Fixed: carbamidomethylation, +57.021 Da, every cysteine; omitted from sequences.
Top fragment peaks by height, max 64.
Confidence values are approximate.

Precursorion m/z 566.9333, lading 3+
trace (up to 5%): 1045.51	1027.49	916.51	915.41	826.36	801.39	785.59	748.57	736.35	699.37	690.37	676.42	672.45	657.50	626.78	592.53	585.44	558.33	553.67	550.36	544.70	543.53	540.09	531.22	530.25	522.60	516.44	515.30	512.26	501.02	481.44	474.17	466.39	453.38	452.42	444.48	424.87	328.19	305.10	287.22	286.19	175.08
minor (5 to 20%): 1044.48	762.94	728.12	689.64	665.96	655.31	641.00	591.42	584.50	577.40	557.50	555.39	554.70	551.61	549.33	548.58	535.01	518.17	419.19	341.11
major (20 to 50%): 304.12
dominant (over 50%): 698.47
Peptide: [-17.0265]-QSGIFRENEHVDER
Probability correct: 99%
PTMs: cyclisation to pyroglutamate on the N-terminus | Elemental formula: C71H107N23O26 | Share of listed intensity explained: 54% | Bonds covered: 9 of 13 | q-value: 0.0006 | Protein match: Large ribosomal subunit assembly factor BipA (bipA, A0A0H3KC48) | Protein's organism: Staphylococcus aureus | Observed mass: 1697.778 Da | Stretches of unproven order: Q1-I4, F5-R6
Annotated peaks: 175.08 [y1] | 286.19 [y2-H2O] | 304.12 [y2] | 419.19 [y3] | 518.17 [y4] | 591.42 [b10++] | 665.96 [y10++] | 672.45 [b6] | 689.64 [b12-H2O++ or b12-NH3++] | 698.47 [b12++] | 762.94 [b13++] | 801.39 [b7] | 915.41 [b8] | 916.51 [b8 isotope] | 1044.48 [b9] | 1045.51 [b9 isotope]

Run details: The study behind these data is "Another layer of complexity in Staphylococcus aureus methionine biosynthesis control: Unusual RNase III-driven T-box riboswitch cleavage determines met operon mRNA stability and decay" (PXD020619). Material from Staphylococcus aureus subsp. aureus str. Newman was analysed. Sample conditions: strain: Newman; material: cells; medium: chemically defined medium without methionine; treatment: methionine addition after methionine deprivation; dose: 10 mM methionine; time: 240 min after methionine addition; method: Orbitrap Elite, label-free. The digestion used trypsin. Precursor fragmentation: CID. Fragment m/z values are accurate only to about 0.5.